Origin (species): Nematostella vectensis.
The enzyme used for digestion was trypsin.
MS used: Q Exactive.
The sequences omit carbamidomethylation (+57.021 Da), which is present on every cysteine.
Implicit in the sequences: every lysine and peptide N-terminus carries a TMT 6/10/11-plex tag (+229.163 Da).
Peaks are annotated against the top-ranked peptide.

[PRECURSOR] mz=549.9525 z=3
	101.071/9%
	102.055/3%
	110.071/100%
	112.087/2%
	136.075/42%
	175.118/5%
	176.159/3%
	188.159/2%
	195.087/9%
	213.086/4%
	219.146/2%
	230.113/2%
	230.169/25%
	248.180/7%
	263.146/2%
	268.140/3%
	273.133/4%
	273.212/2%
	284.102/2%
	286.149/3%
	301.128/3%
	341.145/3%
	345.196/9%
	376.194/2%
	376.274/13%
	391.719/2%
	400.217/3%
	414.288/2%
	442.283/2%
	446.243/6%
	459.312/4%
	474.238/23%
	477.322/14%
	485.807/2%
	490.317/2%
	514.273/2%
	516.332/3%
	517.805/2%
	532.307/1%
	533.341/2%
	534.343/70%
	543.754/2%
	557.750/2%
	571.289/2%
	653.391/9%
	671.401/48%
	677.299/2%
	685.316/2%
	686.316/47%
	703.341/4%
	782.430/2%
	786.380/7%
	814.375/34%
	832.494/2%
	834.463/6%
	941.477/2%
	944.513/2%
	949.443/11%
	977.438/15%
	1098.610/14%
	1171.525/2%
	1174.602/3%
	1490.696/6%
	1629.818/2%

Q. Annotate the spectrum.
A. y1 at 376.27 | y2 at 477.32 | y3 at 534.34 | y4 at 671.40 | y5 at 834.46 | y8 at 1174.60 | b1 at 345.20 | b2 at 474.24 | b3 at 571.29 | b4 at 686.32 | b5 at 814.38 | b6 at 977.44 | b7++ at 557.75 | b8 at 1171.53 | y2-H2O at 459.31 | y3-H2O at 516.33 | y4-H2O at 653.39 | y6-H2O at 944.51 | a2 at 446.24 | a5 at 786.38 | a6 at 949.44 | int(HG) at 195.09 | int(PD) at 213.09 | int(YH-CO) at 273.13 | int(YH) at 301.13 | int(PDQ) at 341.15 | immonium Q at 101.07 | immonium E at 102.06 | immonium H at 110.07 | immonium Y at 136.08 | intact tag at 230.17

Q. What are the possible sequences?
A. DEPDQYHGTK
P(correct): 0.99
Lower-ranked matches: none close

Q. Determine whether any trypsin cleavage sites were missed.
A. None.

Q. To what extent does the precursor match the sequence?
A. The expected m/z is 549.9508, making the error +3.1 ppm.